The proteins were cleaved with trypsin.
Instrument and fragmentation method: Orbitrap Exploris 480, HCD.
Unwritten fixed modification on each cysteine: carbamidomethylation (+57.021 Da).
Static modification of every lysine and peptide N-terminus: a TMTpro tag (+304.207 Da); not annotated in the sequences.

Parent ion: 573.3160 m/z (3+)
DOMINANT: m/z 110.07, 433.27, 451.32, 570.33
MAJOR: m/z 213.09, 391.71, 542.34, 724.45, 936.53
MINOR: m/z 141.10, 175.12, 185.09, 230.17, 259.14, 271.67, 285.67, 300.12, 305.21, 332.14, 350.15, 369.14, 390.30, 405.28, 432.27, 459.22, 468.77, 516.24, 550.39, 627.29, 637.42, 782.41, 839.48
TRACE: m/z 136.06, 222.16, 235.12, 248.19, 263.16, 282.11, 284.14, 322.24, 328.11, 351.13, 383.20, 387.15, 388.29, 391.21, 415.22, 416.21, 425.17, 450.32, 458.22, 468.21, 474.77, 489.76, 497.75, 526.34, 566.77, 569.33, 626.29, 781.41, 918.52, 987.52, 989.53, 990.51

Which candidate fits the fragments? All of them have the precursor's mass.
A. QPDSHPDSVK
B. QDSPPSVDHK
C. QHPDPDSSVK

C
The number of matched b and y ions is 4 for A, 2 for B and 13 for C.

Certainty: 99%
Identified fragments:
b1	433.27
Imm-H	110.07
b2	570.33
y1	451.32
PD internal	213.09
b4^2+	391.71
a2	542.34
y4	724.45
y6	936.53
b2^2+	285.67
y2	550.39
PD-CO internal	185.09
b4	782.41
y3	637.42
a1	405.28
cleaved tag	305.21
y5	839.48
PDS internal	300.12
HPD internal	350.15
y6^2+	468.77
b6^2+	497.75
HP internal	235.12
DPD internal	328.11
PDSS internal	387.15
PDS-H2O internal	282.11
y6-H2O	918.52
PDPD internal	425.17
b4-NH3^2+	383.20